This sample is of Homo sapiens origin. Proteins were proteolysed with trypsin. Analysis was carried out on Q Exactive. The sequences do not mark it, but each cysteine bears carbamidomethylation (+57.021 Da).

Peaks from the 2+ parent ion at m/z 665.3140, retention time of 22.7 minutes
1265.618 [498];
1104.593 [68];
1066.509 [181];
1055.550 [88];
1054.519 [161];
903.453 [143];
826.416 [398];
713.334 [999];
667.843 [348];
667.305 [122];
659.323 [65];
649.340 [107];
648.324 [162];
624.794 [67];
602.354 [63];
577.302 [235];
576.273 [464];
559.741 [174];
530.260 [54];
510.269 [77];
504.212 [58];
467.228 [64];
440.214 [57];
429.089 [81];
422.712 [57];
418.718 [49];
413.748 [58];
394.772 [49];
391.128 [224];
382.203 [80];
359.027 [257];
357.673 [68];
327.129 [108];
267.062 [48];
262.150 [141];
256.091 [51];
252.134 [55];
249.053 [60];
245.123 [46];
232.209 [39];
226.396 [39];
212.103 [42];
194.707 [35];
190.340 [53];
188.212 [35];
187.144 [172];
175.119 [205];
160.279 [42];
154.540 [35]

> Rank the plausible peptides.
M[+15.9949]QDLIHGQESR
ID confidence: confident

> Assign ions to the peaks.
713.334 → y6
576.273 → y5
826.416 → y7
391.128 → b3
175.119 → y1
1054.519 → y9
262.150 → y2
327.129 → b3-64
504.212 → b4
440.214 → b4-64
245.123 → y2-17
212.103 → b2-64

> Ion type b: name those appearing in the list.
b3 and b4.

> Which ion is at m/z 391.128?
mz=391.128; ion=b3; description=the first 3 residues (MQD), charge 1+

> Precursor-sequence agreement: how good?
Theoretical m/z = 665.3144, thus error = -0.6 ppm.

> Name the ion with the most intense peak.
That's y6 at m/z 713.334, in other words the last 6 residues (HGQESR), charge 1+.